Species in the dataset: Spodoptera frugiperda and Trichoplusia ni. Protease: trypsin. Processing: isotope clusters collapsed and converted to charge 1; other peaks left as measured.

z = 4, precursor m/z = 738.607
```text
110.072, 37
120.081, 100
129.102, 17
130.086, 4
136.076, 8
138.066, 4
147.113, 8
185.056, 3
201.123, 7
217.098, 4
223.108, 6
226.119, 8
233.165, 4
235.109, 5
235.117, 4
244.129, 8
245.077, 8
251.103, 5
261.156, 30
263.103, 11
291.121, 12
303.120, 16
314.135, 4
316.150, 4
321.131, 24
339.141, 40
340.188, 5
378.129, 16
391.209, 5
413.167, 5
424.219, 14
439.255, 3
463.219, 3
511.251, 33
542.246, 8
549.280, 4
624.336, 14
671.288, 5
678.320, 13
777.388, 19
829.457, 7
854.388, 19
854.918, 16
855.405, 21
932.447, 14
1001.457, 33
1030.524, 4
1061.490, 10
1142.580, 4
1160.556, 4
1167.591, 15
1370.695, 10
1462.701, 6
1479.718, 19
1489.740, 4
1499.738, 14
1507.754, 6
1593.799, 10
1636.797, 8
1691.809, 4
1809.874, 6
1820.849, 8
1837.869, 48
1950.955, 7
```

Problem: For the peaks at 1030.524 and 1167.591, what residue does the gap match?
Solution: They sit 137.067 apart, and that matches histidine (H) (residue mass 137.059).

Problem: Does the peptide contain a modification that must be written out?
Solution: No.

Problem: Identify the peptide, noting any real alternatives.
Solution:
* NSHPIEVPVGHPSEIDEIFDDISYNK - near certain

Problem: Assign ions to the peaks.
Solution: 110.072 -> imm(H); 120.081 -> imm(F); 129.102 -> y1-H2O; 130.086 -> y1-NH3; 136.076 -> imm(Y); 147.113 -> y1; 185.056 -> b2-NH3; 201.123 -> internal IS; 223.108 -> internal SY-CO; 235.109 -> internal FD-CO; 235.117 -> internal HP; 244.129 -> y2-NH3; 245.077 -> internal DE; 251.103 -> internal SY; 261.156 -> y2; 263.103 -> internal FD; 314.135 -> internal PSE; 316.150 -> internal DIS; 321.131 -> b3-H2O; 339.141 -> b3; 340.188 -> internal PIE; 378.129 -> internal FDD; 391.209 -> internal PVGH; 424.219 -> y3; 439.255 -> internal PIEV; 511.251 -> y4; 542.246 -> internal PSEID; 549.280 -> b5; 624.336 -> y5; 671.288 -> internal PSEIDE; 678.320 -> b6; 777.388 -> b7; 854.388 -> y7; 854.918 -> b16++; 1001.457 -> y8; 1030.524 -> b10; 1167.591 -> b11; 1462.701 -> b14-H2O; 1593.799 -> b15; 1691.809 -> b16-NH3; 1809.874 -> a17; 1820.849 -> b17-NH3; 1837.869 -> b17; 1950.955 -> b18